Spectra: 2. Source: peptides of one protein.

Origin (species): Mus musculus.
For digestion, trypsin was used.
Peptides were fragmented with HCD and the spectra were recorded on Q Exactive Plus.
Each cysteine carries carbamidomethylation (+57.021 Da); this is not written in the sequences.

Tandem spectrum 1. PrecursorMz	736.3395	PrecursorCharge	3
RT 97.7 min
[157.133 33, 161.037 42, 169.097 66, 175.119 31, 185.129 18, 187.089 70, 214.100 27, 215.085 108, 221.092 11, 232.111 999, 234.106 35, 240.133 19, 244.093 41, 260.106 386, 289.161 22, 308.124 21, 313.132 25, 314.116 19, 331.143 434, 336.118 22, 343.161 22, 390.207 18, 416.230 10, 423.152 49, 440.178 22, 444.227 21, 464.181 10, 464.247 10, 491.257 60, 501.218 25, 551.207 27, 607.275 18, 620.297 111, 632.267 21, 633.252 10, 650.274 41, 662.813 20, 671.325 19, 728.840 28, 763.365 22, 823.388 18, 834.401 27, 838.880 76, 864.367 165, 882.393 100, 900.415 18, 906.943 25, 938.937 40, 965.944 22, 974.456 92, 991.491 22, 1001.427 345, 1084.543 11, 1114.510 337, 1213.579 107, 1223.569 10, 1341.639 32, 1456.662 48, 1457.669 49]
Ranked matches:
#1 CVALSGYDQVLHEDETTNR - secure
Marked peaks: int AL-CO = 157.133, y1 = 175.119, int AL = 185.129, int GY = 221.092, a2 = 232.111, int DQ = 244.093, b2 = 260.106, y2 = 289.161, int SGY = 308.124, b3-H2O = 313.132, b3 = 331.143, int GYD = 336.118, int DQV = 343.161, y3 = 390.207, a4 = 416.230, int SGYD = 423.152, b4 = 444.227, int GYDQ = 464.181, y4 = 491.257, y8²⁺ = 501.218, y5 = 620.297, y11-NH3²⁺ = 662.813, y11²⁺ = 671.325, y12²⁺ = 728.840, y14²⁺ = 838.880, y7 = 864.367, y15²⁺ = 882.393, y16²⁺ = 938.937, y17-NH3²⁺ = 965.944, y17²⁺ = 974.456, y8 = 1001.427, y9 = 1114.510, y10 = 1213.579, y11 = 1341.639, y12 = 1456.662, y12+i = 1457.669

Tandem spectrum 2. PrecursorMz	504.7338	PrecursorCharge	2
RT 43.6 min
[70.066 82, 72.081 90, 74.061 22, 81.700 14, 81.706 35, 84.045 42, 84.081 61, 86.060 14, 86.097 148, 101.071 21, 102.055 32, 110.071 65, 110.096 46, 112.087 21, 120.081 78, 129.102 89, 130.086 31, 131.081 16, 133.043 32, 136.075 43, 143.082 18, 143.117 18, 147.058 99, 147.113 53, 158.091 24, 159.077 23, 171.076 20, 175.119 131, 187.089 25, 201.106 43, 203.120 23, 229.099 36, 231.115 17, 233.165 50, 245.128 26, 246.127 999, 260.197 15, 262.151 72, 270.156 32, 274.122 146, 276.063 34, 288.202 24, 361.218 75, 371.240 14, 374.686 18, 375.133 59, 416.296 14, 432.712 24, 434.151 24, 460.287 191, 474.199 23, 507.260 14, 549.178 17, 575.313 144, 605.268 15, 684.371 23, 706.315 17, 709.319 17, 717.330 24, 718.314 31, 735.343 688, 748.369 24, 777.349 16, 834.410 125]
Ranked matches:
#1 [+43.0058]-MVCDVVSR - probable
Marked peaks: immonium V = 72.081, immonium R-NH3 = 112.087, immonium C(cam) = 133.043, a1 = 147.058, y1-NH3 = 158.091, y1 = 175.119, a2 = 246.127, y2 = 262.151, b2 = 274.122, int CD = 276.063, y3 = 361.218, int VCD = 375.133, b3 = 434.151, y4 = 460.287, int VCDV = 474.199, b4 = 549.178, y5 = 575.313, y6-H2O = 717.330, y6-NH3 = 718.314, y6 = 735.343, y7 = 834.410

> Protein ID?
Guanine nucleotide-binding protein G(o) subunit alpha (Gnao1, P18872).

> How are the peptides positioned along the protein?
MVCDVVSR (106-113), CVALSGYDQVLHEDETTNR (225-243).

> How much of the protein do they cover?
8% coverage, from 27 of 354 residues.